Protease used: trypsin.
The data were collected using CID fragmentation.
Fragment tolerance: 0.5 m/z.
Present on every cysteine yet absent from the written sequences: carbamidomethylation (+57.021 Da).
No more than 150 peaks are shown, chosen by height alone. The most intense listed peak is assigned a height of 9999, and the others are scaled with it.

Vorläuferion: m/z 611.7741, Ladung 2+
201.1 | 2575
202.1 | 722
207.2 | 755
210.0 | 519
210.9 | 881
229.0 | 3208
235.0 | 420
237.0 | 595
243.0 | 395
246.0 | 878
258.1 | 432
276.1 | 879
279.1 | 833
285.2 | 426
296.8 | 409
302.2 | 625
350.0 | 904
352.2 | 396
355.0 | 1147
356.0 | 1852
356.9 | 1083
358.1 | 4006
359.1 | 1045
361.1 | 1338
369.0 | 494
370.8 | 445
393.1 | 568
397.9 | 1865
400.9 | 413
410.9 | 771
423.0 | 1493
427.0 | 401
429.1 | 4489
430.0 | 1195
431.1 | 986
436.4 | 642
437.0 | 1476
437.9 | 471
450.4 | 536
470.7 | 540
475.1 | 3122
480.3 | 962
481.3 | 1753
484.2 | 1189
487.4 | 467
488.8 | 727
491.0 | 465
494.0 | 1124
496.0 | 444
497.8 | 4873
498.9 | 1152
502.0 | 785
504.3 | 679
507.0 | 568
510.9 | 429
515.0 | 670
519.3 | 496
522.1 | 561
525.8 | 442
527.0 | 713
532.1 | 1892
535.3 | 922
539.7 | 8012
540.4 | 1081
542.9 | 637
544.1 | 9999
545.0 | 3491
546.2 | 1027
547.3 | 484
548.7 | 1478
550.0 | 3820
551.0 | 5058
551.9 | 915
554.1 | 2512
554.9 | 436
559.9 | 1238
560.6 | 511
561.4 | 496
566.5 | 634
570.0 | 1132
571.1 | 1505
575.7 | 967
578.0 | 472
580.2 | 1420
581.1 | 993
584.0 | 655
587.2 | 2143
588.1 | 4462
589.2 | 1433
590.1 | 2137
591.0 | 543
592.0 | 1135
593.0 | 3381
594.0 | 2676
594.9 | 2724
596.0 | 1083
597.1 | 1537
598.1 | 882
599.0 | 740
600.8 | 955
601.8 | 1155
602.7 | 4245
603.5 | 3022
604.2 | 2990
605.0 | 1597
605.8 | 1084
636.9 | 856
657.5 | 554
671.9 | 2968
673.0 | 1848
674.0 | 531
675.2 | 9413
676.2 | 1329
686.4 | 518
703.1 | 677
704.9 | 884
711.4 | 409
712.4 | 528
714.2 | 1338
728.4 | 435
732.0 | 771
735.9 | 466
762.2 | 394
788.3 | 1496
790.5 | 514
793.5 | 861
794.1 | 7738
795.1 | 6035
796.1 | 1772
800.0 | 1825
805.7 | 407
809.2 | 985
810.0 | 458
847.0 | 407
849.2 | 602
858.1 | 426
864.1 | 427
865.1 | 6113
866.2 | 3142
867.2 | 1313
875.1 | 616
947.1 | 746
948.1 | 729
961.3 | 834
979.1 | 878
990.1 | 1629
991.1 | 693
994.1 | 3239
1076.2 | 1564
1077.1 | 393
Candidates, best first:
  DLEAWGGAM(+15.99)EK (prob. 0.99)
Formula: C52H79N13O19S; Monoisotopic mass: 1221.5336 Da; Mass error: +0.0 ppm; Matched intensity: 29%; Bond coverage: 9 of 10; Precursor neutral mass: 1221.534 Da; Order taken from the database: W5-G6
Assignments: 210.9 (b2-H2O) | 229.0 (b2) | 276.1 (y2 or y5++) | 358.1 (b3) | 359.1 (b3 isotope) | 400.9 (a4) | 410.9 (b4-H2O) | 423.0 (y3) | 429.1 (b4) | 430.0 (b4 isotope) | 494.0 (y4) | 497.8 (y9++) | 551.0 (y5) | 551.9 (y5 isotope) | 554.1 (y10++) | 597.1 (b5-H2O) | 602.7 (precursor-H2O++) | 671.9 (b6) | 794.1 (y7) | 800.0 (b8) | 865.1 (y8) | 866.2 (y8 isotope) | 947.1 (b9) | 994.1 (y9) | 1076.2 (b10) | 1077.1 (b10 isotope)